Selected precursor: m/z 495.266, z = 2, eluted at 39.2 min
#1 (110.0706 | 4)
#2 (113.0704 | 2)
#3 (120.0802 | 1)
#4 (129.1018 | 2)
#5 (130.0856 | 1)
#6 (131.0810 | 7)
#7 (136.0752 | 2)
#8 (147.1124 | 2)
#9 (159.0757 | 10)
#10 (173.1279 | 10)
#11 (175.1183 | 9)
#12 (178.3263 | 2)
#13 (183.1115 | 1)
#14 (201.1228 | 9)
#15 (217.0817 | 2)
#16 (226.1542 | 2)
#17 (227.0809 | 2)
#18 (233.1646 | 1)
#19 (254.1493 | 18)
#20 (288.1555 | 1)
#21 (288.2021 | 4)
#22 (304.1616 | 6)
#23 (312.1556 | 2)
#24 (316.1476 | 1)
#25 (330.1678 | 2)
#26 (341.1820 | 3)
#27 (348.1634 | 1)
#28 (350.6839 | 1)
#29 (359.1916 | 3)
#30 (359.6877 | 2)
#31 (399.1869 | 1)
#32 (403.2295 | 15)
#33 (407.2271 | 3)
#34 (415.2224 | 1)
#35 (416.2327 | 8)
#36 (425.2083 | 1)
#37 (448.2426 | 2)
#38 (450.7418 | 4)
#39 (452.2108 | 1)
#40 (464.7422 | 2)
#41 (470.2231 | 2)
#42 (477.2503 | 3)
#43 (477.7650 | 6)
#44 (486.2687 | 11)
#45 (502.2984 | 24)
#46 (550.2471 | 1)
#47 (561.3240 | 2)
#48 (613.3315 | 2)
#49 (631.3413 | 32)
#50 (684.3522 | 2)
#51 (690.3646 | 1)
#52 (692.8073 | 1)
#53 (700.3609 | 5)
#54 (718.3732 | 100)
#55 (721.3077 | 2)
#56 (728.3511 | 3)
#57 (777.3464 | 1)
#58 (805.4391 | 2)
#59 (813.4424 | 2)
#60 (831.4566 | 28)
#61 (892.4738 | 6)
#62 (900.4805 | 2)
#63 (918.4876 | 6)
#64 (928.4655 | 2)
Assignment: ASLSEVVER
Confidence: high, 99%
Other contenders: n/a
PTMs: none; Formula: C41H72N12O16; Theoretical neutral mass: 988.5189 Da; Share of listed intensity explained: 81%; Backbone bonds with an ion: 8 of 8; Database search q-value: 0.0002; Organism: Rhodotorula toruloides; Neutral mass: 988.517 Da
Interpreted peaks:
- 131.0810: a2
- 159.0757: b2
- 173.1279: internal-SL-CO
- 175.1183: y1
- 183.1115: internal-SL-H2O
- 201.1228: internal-SL
- 217.0817: internal-SE
- 254.1493: b3-H2O
- 288.1555: internal-SLS
- 304.1616: y2
- 312.1556: internal-LSE-H2O
- 316.1476: internal-SEV
- 330.1678: internal-LSE
- 341.1820: b4-H2O
- 350.6839: y6-H2O 2+
- 359.1916: b4
- 359.6877: y6 2+
- 403.2295: y3
- 407.2271: y7-H2O 2+
- 416.2327: y7 2+
- 450.7418: y8-H2O 2+
- 470.2231: b5-H2O
- 502.2984: y4
- 613.3315: y5-H2O
- 631.3413: y5
- 700.3609: y6-H2O
- 718.3732: y6
- 813.4424: y7-H2O
- 831.4566: y7
- 900.4805: y8-H2O
- 918.4876: y8

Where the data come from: The study's record names Yarrowia lipolytica and Rhodotorula toruloides. Sample details: strain: IFO0880; material: cells; method: label-free data-dependent acquisition, Orbitrap Fusion Lumos. The protease used was trypsin. The method of fragmentation was HCD.